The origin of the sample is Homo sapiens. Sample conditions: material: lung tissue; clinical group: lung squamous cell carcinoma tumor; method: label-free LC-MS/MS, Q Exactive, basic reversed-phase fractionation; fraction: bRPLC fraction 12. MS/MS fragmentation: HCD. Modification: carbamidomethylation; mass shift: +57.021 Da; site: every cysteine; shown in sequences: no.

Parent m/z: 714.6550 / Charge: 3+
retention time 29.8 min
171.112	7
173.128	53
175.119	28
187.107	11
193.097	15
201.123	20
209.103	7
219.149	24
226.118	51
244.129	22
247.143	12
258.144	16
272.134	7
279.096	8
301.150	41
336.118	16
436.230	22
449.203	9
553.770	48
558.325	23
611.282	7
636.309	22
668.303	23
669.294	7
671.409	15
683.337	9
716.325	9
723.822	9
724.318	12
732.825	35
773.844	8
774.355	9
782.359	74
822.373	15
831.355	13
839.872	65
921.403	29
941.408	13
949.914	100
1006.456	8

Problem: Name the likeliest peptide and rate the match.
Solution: [Carbamyl]-SLGYDVENDRQGEAEFNR, 0.99

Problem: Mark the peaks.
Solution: y1 +R (175.12) | y3 +FN (436.23) | y5 +AE (636.31) | y7 +GE (822.37) | y9^2 +RQ (553.77) | y10^2 +D (611.28) | y11^2 +N (668.30) | y12^2 +E (732.83) | y13^2 +V (782.36) | y14^2 +D (839.87) | y16^2 +GY (949.91) | y17^2 +L (1006.46) | b2 +[Carbamyl]-SL (244.13) | b3 +G (301.15) | y2-17 (272.13) | y12-18^2 (723.82) | y12-17^2 (724.32) | y13-17^2 (773.84) | y14-17^2 (831.36) | y16-17^2 (941.41) | b2-18 (226.12) | int(LG) (171.11) | int(YD) (279.10) | int(GYD) (336.12) | int(LGYD) (449.20)